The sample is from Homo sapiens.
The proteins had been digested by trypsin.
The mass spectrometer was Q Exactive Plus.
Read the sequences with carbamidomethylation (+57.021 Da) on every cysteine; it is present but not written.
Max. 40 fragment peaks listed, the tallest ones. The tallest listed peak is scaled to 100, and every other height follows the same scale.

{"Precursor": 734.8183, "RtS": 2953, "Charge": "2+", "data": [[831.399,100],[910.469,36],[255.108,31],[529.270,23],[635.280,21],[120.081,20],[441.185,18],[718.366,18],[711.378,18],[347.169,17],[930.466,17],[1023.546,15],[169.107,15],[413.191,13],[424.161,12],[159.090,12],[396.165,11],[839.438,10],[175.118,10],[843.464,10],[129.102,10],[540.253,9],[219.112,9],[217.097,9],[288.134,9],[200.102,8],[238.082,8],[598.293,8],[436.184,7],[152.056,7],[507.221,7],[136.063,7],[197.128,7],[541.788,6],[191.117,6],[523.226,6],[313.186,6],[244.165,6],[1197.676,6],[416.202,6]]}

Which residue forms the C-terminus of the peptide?
Lysine, K.

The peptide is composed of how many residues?
Residue count: 13.

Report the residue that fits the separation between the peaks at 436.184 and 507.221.
The residue mass of alanine (A) is 71.037, which matches the gap of 71.037.

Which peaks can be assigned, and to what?
y1-H2O = 129.102 | W immonium = 159.090 | int. GAA = 200.102 | b3-H3PO4 = 255.108 | y8^2 = 416.202 | y3 = 436.184 | b4-H3PO4 = 441.185 | y4 = 507.221 | b5-H3PO4 = 540.253 | y6 = 635.280 | y8 = 831.399 | y9 = 930.466

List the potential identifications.
T(ph)NGWVPVGAACEK
Confidence in the match: 99%

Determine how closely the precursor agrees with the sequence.
The error is +0.2 ppm relative to the theoretical m/z of 734.8182.

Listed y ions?
y3, y4, y6, y8 and y9.